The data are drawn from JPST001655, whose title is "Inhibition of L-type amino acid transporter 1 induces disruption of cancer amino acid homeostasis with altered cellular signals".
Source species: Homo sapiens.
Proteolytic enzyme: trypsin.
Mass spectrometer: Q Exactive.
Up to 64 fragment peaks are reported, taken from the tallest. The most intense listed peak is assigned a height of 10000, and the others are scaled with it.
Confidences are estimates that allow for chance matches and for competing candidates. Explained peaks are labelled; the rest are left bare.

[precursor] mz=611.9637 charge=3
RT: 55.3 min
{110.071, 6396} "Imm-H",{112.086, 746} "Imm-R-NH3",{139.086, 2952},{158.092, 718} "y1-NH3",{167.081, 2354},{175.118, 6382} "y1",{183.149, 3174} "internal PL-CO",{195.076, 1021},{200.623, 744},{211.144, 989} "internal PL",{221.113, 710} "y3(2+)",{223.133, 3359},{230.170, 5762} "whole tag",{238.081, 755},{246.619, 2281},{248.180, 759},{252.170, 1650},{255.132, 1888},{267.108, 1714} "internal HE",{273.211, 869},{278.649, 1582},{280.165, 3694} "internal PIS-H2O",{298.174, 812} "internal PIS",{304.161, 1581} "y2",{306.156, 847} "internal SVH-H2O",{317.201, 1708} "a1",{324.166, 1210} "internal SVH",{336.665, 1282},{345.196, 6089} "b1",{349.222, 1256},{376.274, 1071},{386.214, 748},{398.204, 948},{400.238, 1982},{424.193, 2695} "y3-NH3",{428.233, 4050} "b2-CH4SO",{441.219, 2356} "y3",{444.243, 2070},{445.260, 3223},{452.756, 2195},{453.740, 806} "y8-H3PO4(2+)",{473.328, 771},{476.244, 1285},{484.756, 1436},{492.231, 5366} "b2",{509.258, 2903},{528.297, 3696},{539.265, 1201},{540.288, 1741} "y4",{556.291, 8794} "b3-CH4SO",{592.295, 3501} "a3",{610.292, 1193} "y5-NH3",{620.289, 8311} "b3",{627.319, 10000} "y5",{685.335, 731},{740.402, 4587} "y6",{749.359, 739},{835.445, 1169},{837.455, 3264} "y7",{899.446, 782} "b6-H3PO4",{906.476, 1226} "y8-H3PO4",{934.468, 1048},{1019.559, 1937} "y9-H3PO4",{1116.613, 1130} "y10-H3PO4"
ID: (+229.16)-DM(+15.99)QPLS(+79.97)PISVHER (confident, 99%)
Chemical formula: C72[13C]4H126N20[15N]O27PS
Calculated mass: 1832.8695 Da
Error: -0.1 ppm
Matched intensity: 68%
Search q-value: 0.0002
Taxon: Homo sapiens
Neutral mass: 1832.869 Da